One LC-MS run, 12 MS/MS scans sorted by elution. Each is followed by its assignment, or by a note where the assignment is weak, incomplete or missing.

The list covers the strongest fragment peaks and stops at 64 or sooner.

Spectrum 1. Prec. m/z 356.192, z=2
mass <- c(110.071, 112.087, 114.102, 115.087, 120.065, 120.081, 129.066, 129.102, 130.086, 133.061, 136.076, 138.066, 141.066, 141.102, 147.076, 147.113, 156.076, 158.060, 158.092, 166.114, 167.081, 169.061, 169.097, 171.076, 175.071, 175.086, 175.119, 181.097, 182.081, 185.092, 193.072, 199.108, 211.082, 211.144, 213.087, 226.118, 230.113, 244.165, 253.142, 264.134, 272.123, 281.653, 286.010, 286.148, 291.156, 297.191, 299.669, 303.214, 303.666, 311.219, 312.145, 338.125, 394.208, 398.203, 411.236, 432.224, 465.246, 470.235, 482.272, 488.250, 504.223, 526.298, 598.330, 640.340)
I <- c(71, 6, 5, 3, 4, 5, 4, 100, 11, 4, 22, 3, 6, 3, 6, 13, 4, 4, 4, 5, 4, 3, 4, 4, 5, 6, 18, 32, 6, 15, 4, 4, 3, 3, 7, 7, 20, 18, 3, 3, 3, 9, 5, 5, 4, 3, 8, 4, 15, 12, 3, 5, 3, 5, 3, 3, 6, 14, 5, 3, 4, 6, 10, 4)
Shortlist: {"ANKPAPN": "90%"}
Peaks accounted for:
* 133.061 = y1
* 158.092 = a2
* 169.061 = b2-NH3
* 213.087 = y2-NH3
* 230.113 = y2
* 281.653 = b6-NH3++
* 394.208 = b4-NH3
* 398.203 = y4
* 411.236 = b4
* 465.246 = b5-NH3
* 482.272 = b5
* 526.298 = y5
* 640.340 = y6

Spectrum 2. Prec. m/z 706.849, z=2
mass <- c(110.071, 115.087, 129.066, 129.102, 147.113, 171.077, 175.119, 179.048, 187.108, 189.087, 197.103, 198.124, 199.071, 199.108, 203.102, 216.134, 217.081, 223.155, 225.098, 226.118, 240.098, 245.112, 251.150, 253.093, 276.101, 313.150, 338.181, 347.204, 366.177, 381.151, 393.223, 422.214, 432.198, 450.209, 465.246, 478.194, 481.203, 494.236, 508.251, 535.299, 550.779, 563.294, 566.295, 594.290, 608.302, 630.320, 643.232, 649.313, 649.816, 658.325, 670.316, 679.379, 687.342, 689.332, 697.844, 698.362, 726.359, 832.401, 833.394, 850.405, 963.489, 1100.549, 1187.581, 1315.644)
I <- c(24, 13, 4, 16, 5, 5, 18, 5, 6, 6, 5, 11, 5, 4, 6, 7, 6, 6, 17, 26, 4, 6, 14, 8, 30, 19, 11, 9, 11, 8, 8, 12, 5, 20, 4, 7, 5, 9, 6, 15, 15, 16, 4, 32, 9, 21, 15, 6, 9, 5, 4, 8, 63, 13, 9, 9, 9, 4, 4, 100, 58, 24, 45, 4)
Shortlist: {"PQSHLYGPGETAR": "99%"}
Peaks accounted for:
* 110.071 = imm H
* 175.119 = y1
* 197.103 = int SH-CO
* 198.124 = a2
* 223.155 = int HL-CO
* 225.098 = int SH
* 226.118 = b2
* 251.150 = int HL
* 313.150 = b3
* 338.181 = int SHL
* 347.204 = y3
* 422.214 = a4
* 432.198 = b4-H2O
* 450.209 = b4
* 535.299 = a5
* 550.779 = y10++
* 563.294 = b5
* 594.290 = y11++
* 630.320 = y6
* 649.313 = y12-H2O++
* 649.816 = y12-NH3++
* 658.325 = y12++
* 670.316 = y7-NH3
* 687.342 = y7
* 697.844 = parent-H2O++
* 698.362 = a6
* 726.359 = b6
* 832.401 = y8-H2O
* 850.405 = y8
* 963.489 = y9
* 1100.549 = y10
* 1187.581 = y11
* 1315.644 = y12

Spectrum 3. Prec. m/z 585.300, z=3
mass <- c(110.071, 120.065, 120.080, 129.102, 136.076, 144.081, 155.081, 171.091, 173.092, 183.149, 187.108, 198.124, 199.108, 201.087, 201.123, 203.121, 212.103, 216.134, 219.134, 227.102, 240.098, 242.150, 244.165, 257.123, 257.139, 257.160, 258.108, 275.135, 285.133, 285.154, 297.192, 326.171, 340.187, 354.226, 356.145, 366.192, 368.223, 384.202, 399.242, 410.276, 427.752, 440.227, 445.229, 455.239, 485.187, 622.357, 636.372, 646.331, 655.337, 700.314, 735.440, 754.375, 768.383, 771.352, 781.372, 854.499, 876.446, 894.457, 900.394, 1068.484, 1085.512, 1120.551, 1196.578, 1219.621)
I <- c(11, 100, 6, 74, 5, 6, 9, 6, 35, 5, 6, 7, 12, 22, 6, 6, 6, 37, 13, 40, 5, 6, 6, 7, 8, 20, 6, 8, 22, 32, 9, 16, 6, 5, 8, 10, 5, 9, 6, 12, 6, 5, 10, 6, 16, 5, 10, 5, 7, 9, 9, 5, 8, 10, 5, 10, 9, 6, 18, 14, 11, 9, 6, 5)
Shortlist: {"AESKPEEEPAKLPEVT": "99%"}
Peaks accounted for:
* 120.065 = y1
* 173.092 = a2
* 201.087 = b2
* 201.123 = y2-H2O
* 219.134 = y2
* 257.139 = b5++
* 297.192 = int PAK
* 326.171 = int PEV
* 340.187 = int LPE
* 356.145 = int PEE
* 410.276 = int PAKL
* 427.752 = y8++
* 445.229 = y4
* 485.187 = int PEEE
* 636.372 = int PAKLPE
* 646.331 = b12-H2O++
* 655.337 = b12++
* 768.383 = b14++
* 771.352 = b7
* 854.499 = y8
* 900.394 = b8
* 1068.484 = b10
* 1196.578 = b11

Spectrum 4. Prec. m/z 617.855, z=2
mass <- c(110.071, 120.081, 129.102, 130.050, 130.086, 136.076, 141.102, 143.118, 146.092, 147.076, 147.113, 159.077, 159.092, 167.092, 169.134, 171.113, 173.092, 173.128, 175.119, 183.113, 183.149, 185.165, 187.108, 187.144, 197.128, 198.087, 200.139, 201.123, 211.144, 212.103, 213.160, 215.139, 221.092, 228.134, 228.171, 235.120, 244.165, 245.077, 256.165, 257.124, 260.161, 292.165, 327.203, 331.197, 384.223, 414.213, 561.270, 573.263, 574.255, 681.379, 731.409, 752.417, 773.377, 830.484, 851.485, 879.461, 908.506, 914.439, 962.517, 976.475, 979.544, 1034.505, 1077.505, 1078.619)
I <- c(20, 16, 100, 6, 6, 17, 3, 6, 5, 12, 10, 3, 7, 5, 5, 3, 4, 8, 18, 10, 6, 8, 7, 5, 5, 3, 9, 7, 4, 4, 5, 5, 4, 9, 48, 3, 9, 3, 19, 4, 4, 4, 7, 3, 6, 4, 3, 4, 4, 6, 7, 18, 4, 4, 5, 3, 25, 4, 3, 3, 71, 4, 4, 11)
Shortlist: {"[+57.0215]-VVAGVANALAHR": "75%", "other": "25%"}
Peaks accounted for:
* 110.071 = imm H
* 129.102 = a1
* 143.118 = int VA-CO
* 171.113 = int VA
* 175.119 = y1
* 228.134 = int VAG
* 228.171 = a2
* 256.165 = b2
* 257.124 = int ANA
* 327.203 = b3
* 384.223 = b4
* 681.379 = y6
* 752.417 = y7
* 851.485 = y8
* 908.506 = y9
* 962.517 = y10-NH3
* 979.544 = y10
* 1078.619 = y11

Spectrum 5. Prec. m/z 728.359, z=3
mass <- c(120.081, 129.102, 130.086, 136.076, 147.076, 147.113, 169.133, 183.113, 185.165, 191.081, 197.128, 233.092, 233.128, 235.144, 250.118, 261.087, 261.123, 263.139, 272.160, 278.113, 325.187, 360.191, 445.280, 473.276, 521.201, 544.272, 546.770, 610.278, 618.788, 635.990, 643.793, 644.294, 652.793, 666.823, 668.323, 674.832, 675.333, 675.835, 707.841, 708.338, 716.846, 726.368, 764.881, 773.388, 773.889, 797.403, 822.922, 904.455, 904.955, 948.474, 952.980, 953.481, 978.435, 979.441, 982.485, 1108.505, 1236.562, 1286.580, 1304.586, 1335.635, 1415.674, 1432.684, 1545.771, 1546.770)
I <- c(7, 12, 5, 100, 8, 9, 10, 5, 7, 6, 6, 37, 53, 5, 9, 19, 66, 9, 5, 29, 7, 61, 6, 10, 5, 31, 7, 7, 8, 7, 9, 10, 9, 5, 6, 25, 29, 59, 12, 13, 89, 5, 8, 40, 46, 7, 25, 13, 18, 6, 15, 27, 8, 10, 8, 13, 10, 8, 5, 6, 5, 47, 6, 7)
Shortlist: {"YNPYVLPVQC[+57.0215]TGKRDEDK with an M+1 precursor": "99%"}
Peaks accounted for:
* 129.102 = y1-H2O
* 130.086 = y1-NH3
* 136.076 = imm Y
* 147.113 = y1
* 169.133 = int PV-CO
* 197.128 = int PV
* 233.128 = int PY-CO
* 235.144 = int YV-CO
* 250.118 = a2
* 261.087 = b2-NH3
* 261.123 = int PY
* 263.139 = int YV
* 278.113 = b2
* 325.187 = int PVQ
* 360.191 = int PYV
* 473.276 = int PYVL
* 521.201 = b4-NH3
* 610.278 = y10-NH3++
* 618.788 = y10++
* 644.294 = y5-H2O
* 668.323 = y11++
* 707.841 = y12-H2O++
* 708.338 = y12-NH3++
* 716.846 = y12++
* 764.881 = y13-NH3++
* 773.388 = y13++
* 773.889 = y13++ 13C
* 822.922 = y14++
* 904.455 = y15++
* 904.955 = y15++ 13C
* 948.474 = y8
* 952.980 = y16++
* 953.481 = y16++ 13C
* 1108.505 = y9
* 1236.562 = y10
* 1335.635 = b11
* 1432.684 = y12
* 1545.771 = y13
* 1546.770 = y13 13C

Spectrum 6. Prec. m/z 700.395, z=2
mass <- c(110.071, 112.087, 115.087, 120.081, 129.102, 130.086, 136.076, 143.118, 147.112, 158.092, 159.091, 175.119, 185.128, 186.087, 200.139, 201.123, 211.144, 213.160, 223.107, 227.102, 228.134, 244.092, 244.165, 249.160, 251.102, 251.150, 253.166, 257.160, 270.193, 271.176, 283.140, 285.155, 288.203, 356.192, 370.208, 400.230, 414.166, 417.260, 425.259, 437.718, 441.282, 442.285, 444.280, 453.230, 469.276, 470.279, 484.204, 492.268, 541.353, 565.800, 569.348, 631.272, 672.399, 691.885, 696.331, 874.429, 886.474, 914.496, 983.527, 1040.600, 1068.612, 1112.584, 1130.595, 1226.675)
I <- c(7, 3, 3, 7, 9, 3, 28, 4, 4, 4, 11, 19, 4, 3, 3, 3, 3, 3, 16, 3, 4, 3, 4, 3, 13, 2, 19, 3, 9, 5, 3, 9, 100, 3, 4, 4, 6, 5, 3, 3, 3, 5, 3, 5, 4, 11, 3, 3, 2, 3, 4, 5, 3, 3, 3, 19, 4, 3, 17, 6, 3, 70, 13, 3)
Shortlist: {"LRFPGQLNADLR": "80%", "other": "20%"}
Peaks accounted for:
* 112.087 = imm R-NH3
* 120.081 = imm F
* 158.092 = y1-NH3
* 175.119 = y1
* 186.087 = int GQ
* 200.139 = int LN-CO
* 228.134 = int LN
* 253.166 = b2-NH3
* 270.193 = b2
* 271.176 = y2-NH3
* 283.140 = int PGQ
* 288.203 = y2
* 356.192 = int QLN
* 400.230 = b3-NH3
* 417.260 = b3
* 492.268 = y9++
* 565.800 = y10++
* 691.885 = parent-NH3++
* 886.474 = y8
* 983.527 = y9
* 1112.584 = b10
* 1130.595 = y10

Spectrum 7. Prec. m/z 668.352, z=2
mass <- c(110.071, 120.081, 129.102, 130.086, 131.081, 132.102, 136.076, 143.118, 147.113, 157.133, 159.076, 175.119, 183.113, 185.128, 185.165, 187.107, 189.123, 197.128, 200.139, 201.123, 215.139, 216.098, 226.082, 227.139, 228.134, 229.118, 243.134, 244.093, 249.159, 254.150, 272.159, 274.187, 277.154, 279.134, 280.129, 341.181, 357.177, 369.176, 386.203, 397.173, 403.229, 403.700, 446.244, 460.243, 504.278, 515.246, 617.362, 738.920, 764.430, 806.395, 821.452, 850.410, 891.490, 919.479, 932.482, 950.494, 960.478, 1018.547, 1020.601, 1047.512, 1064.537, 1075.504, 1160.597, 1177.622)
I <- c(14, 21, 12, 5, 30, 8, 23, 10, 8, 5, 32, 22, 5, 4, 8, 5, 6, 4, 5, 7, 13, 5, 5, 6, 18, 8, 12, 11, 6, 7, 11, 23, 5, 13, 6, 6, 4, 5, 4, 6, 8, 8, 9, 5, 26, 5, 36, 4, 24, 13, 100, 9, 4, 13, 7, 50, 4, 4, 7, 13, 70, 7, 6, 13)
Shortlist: {"SALNEGFLTEVR": "99%"}
Peaks accounted for:
* 120.081 = imm F
* 131.081 = a2
* 157.133 = int AL-CO
* 159.076 = b2
* 175.119 = y1
* 185.128 = int AL
* 197.128 = int LT-H2O
* 200.139 = int LN-CO
* 201.123 = int EV-CO
* 215.139 = int LT
* 216.098 = int NE-CO
* 226.082 = int NE-H2O
* 228.134 = int LN
* 229.118 = int EV
* 244.093 = int NE
* 254.150 = b3-H2O
* 272.159 = b3
* 274.187 = y2
* 357.177 = int LNE
* 369.176 = b4-NH3
* 386.203 = b4
* 403.229 = y3
* 504.278 = y4
* 515.246 = b5
* 617.362 = y5
* 764.430 = y6
* 821.452 = y7
* 932.482 = y8-H2O
* 950.494 = y8
* 1047.512 = y9-NH3
* 1064.537 = y9
* 1160.597 = y10-NH3
* 1177.622 = y10

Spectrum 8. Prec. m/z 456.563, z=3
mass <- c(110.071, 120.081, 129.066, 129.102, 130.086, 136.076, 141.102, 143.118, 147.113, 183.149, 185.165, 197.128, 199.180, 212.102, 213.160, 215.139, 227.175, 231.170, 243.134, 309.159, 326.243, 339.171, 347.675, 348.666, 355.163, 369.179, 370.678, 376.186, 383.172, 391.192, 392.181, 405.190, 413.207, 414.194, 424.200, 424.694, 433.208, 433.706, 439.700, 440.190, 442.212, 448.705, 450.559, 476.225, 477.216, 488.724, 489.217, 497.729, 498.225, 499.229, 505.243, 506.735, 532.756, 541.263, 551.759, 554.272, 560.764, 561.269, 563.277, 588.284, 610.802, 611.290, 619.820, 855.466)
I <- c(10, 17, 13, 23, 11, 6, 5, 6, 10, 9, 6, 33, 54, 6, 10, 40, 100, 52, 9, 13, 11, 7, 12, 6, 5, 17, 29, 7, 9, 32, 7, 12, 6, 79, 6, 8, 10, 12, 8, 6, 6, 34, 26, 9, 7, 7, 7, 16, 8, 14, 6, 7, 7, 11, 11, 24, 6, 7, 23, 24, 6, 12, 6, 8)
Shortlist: {"EILEELQLNTK plus a calcium ion in place of two protons (+37.947 Da), site not determined": "90%"}
Peaks accounted for:
* 129.102 = y1-H2O
* 130.086 = y1-NH3
* 147.113 = y1
* 215.139 = a2
* 243.134 = b2
* 433.208 = y7-H2O++
* 442.212 = y7++
* 450.559 = parent-H2O+++
* 497.729 = y8-H2O++
* 498.225 = y8-NH3++
* 506.735 = y8++
* 554.272 = y9-H2O++
* 563.277 = y9++
* 619.820 = y10++

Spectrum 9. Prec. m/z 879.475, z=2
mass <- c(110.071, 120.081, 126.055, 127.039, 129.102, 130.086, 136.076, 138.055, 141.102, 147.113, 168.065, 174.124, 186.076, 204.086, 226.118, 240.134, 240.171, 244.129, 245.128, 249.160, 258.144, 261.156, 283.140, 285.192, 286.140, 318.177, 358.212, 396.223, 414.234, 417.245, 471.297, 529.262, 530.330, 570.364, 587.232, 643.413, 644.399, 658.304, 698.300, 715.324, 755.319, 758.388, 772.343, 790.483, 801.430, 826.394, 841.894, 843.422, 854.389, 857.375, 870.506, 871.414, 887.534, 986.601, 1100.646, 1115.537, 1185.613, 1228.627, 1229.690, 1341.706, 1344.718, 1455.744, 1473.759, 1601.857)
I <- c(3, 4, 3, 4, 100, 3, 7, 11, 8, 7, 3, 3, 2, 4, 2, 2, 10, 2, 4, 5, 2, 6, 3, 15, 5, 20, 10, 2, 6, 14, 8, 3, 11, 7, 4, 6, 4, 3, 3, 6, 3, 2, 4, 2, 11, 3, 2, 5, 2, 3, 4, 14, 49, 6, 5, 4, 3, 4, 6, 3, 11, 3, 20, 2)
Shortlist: {"[+57.0215]-VKEDENVPFLLVGNK": "85%", "other": "15%"}
Peaks accounted for:
* 120.081 = imm F
* 129.102 = a1
* 130.086 = y1-NH3
* 147.113 = y1
* 240.134 = int KE-H2O
* 244.129 = y2-NH3
* 245.128 = int PF
* 258.144 = int KE
* 261.156 = y2
* 285.192 = b2
* 318.177 = y3
* 358.212 = int PFL
* 396.223 = b3-H2O
* 414.234 = b3
* 417.245 = y4
* 471.297 = int PFLL
* 529.262 = b4
* 530.330 = y5
* 570.364 = int PFLLV
* 643.413 = y6
* 658.304 = b5
* 755.319 = b6-NH3
* 772.343 = b6
* 790.483 = y7
* 801.430 = y14++
* 843.422 = a7
* 854.389 = b7-NH3
* 870.506 = y8-NH3
* 871.414 = b7
* 887.534 = y8
* 986.601 = y9
* 1100.646 = y10
* 1115.537 = b9
* 1228.627 = b10
* 1229.690 = y11
* 1341.706 = b11
* 1344.718 = y12
* 1455.744 = y13-H2O
* 1473.759 = y13
* 1601.857 = y14

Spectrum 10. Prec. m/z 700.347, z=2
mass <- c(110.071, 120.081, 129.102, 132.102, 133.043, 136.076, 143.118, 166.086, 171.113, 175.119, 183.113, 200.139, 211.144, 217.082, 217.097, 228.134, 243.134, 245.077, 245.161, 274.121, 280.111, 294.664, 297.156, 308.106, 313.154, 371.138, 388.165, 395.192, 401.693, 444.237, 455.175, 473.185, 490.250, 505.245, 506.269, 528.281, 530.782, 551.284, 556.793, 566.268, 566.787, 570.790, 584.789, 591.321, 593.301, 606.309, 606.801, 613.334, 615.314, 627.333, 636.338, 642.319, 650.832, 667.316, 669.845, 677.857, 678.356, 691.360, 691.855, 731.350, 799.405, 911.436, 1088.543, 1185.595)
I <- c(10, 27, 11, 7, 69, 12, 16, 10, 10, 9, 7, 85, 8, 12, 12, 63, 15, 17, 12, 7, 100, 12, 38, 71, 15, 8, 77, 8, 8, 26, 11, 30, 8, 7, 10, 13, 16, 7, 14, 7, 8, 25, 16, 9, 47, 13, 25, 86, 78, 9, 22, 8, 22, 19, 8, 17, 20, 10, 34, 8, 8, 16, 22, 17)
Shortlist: {"SGNLGHTPFIDEL": "70%", "other": "30%"}
Peaks accounted for:
* 110.071 = imm H
* 120.081 = imm F
* 132.102 = y1
* 243.134 = y2-H2O
* 566.268 = b6
* 667.316 = b7
* 911.436 = b9

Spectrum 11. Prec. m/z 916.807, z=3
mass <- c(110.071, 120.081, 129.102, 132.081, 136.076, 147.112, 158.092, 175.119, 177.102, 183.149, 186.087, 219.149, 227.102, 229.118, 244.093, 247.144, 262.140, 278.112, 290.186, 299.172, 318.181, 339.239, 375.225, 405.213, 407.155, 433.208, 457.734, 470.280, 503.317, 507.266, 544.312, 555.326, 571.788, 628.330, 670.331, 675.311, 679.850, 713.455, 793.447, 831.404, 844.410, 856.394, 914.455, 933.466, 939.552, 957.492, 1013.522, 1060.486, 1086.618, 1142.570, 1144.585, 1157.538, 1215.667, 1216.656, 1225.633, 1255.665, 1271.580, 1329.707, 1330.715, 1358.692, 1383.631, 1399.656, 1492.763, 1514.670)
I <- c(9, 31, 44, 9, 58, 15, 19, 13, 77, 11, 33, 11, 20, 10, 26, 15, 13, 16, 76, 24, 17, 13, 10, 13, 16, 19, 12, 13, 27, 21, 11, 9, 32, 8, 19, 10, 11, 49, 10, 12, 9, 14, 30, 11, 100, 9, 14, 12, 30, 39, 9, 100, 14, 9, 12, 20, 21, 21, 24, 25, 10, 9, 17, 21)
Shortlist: {"NALKQETEVELYNEFPEPIKLDK with an M+1 precursor": "90%"}
Peaks accounted for:
* 120.081 = imm F
* 129.102 = y1-H2O
* 136.076 = imm Y
* 147.112 = y1
* 158.092 = a2
* 186.087 = b2
* 227.102 = int PE
* 229.118 = int EV
* 244.093 = int NE
* 262.140 = y2
* 278.112 = int YN
* 299.172 = b3
* 339.239 = int PIK
* 375.225 = y3
* 407.155 = int YNE
* 457.734 = b8++
* 470.280 = y8++
* 503.317 = y4
* 507.266 = b9++
* 555.326 = b5
* 571.788 = b10++
* 628.330 = b11++
* 713.455 = y6
* 831.404 = b14++
* 914.455 = b8
* 939.552 = y8
* 1013.522 = b9
* 1086.618 = y9
* 1142.570 = b10
* 1215.667 = y10
* 1255.665 = b11
* 1329.707 = y11
* 1330.715 = y11 13C
* 1492.763 = y12

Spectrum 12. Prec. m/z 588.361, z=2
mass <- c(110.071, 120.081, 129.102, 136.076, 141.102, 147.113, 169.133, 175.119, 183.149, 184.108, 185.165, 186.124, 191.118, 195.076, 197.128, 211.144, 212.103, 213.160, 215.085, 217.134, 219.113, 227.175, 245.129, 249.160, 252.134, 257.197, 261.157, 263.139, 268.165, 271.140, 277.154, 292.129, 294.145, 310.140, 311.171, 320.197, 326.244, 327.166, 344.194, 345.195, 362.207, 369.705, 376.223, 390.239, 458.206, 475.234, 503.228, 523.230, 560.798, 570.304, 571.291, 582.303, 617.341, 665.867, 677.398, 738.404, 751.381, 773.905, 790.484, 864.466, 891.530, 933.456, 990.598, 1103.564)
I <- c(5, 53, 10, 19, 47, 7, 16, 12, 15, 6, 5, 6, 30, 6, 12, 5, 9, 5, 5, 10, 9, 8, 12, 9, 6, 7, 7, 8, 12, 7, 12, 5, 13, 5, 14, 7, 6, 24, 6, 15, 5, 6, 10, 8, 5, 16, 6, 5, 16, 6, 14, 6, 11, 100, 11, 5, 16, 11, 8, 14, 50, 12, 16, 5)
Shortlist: {"K[+57.0215]VTILELFR": "50%", "[+57.0215]-KVTILELFR": "40%"}
The fragments leave the site open.
Peaks accounted for, assuming the first:
* 120.081 = imm F
* 175.119 = y1
* 257.197 = a2
* 268.165 = b2-NH3
* 677.398 = y5
* 790.484 = y6
* 891.530 = y7
* 990.598 = y8

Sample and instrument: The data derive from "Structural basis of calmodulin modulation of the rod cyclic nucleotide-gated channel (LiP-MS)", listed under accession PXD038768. The sample comes from Bos taurus. Recorded for this sample: material: rod outer segment membranes. The protein sample was treated with trypsin for digestion. Acquisition details: instrument Orbitrap Exploris 480, fragmentation HCD.